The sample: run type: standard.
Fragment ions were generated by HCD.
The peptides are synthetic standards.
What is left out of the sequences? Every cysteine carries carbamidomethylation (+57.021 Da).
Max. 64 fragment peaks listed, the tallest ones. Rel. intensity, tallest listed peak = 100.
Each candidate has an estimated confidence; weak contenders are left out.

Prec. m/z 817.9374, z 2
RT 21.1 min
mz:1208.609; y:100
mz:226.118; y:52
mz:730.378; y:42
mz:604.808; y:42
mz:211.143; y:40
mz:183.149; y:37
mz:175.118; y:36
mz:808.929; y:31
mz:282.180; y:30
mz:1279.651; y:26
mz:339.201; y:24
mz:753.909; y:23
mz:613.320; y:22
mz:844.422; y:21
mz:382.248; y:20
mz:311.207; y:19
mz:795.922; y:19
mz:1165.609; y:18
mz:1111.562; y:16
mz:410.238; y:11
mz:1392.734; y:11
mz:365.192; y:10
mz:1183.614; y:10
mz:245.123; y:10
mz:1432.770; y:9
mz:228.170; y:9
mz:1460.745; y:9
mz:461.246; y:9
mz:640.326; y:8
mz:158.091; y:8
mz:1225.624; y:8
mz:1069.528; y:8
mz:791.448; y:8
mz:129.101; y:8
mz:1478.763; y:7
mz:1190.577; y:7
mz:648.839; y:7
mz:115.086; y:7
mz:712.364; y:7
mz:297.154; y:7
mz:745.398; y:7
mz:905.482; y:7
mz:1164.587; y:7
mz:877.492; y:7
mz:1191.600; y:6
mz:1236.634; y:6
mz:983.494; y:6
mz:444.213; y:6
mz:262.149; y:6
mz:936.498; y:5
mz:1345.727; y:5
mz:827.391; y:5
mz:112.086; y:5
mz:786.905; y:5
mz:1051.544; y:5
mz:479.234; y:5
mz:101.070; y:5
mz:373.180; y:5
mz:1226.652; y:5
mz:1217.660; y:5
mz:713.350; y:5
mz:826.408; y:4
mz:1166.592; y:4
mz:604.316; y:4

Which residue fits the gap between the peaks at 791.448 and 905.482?
The residue mass of asparagine (N) is 114.043, which matches the gap of 114.034.

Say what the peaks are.
y1 175.118
y2 262.149
y5 461.246
y8 730.378
y9 844.422
y13 1225.624
y13++ 613.320
y14++ 648.839
y16++ 753.909
b3 226.118
b4 339.201
b5 410.238
b9 791.448
b10 905.482
b17 1460.745
y1-NH3 158.091
y2-NH3 245.123
y4-NH3 373.180
y5-NH3 444.213
y8-H2O 712.364
y8-NH3 713.350
y9-H2O 826.408
y9-NH3 827.391
y10-NH3 983.494
y12-NH3 1111.562
y13-NH3 1208.609
y13-H2O++ 604.316
y13-NH3++ 604.808
y14-NH3 1279.651
y14-NH3++ 640.326
y15-NH3 1392.734
y16-NH3++ 745.398
a2 101.070
a4 311.207
a10 877.492
precursor-H2O++ 808.929
int(PL-CO) 183.149
int(PL) 211.143
int(APL) 282.180
int(APGA) 297.154
immonium R-NH3 112.086

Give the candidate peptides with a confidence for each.
GAPLAPGARNPATAGASR
Confidence in the match: confident

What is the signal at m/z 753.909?
That's y16++ at m/z 753.909, in other words the last 16 residues (PLAPGARNPATAGASR), charge 2+.

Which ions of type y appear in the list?
y1, y2, y5, y8, y9, y13, y14 and y16.

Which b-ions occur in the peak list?
b3, b4, b5, b9, b10 and b17.